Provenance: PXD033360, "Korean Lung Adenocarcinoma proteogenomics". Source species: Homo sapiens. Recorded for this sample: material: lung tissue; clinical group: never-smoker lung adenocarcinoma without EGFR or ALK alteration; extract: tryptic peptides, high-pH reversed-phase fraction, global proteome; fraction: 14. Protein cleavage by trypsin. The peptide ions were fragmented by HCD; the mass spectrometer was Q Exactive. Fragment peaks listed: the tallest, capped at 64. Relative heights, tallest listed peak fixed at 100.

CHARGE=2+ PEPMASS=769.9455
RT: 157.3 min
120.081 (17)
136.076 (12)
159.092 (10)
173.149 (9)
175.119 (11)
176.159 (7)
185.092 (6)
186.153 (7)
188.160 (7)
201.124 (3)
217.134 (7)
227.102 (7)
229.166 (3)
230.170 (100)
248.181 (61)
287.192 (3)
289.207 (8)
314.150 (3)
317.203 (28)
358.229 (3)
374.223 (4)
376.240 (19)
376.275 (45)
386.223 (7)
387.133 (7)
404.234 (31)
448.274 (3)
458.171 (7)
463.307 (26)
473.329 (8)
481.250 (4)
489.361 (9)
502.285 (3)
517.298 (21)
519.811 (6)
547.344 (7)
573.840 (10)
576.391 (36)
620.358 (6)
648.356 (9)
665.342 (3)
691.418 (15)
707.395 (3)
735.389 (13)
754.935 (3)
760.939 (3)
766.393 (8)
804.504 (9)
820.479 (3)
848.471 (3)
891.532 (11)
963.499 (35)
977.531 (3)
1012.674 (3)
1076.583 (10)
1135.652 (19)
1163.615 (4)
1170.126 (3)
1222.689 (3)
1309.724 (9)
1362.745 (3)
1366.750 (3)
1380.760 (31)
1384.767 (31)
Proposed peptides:
#1 (tmt)-SSPFSLDLSK(tmt) | very high
Calculated mass: 1537.8758 Da | Intensity explained: 59% | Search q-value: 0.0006 | Peptide ends: one end was not made by the enzyme | Residues the ladder does not order: none
Ion assignments:
immonium F	120.081
int SP	185.092
int SL	201.124
intact tag	230.170
a1	289.207
b1	317.203
a2	376.240
y1	376.275
b2-18	386.223
b2	404.234
y2	463.307
y7(2+)	519.811
y3	576.391
a4	620.358
b4	648.356
y4	691.418
a5	707.395
b5	735.389
precursor-18(2+)	760.939
y5	804.504
a6	820.479
b6	848.471
y6	891.532
b7	963.499
b8	1076.583
y8	1135.652
b9	1163.615
y9	1222.689